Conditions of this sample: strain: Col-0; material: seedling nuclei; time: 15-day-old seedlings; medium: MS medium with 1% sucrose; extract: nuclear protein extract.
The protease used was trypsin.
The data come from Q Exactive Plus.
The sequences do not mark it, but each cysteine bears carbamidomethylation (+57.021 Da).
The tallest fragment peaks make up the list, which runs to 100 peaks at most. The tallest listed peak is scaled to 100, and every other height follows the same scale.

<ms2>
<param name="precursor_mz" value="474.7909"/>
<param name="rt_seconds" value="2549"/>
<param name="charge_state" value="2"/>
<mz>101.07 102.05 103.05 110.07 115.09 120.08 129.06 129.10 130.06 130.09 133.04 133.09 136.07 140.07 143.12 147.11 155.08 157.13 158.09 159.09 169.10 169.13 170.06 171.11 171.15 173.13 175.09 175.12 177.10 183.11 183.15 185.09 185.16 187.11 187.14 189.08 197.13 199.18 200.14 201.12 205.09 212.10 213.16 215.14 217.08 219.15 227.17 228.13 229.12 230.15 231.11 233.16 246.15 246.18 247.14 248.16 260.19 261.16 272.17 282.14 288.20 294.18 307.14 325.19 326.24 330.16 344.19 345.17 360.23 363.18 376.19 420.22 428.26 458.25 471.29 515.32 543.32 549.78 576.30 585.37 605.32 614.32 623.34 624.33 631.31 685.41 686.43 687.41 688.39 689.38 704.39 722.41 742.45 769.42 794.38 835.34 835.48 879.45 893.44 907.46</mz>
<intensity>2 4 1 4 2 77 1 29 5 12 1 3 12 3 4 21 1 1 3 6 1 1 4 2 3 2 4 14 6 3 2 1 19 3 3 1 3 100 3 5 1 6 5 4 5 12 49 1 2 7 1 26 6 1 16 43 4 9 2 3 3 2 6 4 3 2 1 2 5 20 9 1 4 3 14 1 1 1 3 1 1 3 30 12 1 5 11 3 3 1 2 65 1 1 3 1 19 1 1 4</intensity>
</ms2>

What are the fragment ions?
120.08 (immonium F), 129.10 (y1-H2O), 130.09 (y1-NH3), 147.11 (y1), 185.16 (internal LV-CO), 189.08 (internal DT-CO), 199.18 (a2), 201.12 (internal LD-CO), 213.16 (internal LV), 217.08 (internal DT), 219.15 (internal VF-CO), 227.17 (b2), 229.12 (internal LD), 230.15 (y2-H2O), 233.16 (internal FL-CO), 247.14 (internal VF), 248.16 (y2), 261.16 (internal FL), 326.24 (b3), 330.16 (internal LDT), 345.17 (y3-H2O), 360.23 (internal LVF), 363.18 (y3), 458.25 (y4-H2O), 605.32 (y5-H2O), 623.34 (y5), 704.39 (y6-H2O), 722.41 (y6), 835.48 (y7)

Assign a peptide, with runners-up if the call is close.
ILVFLDTK
Conf.: 0.99

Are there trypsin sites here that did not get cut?
Zero missed sites.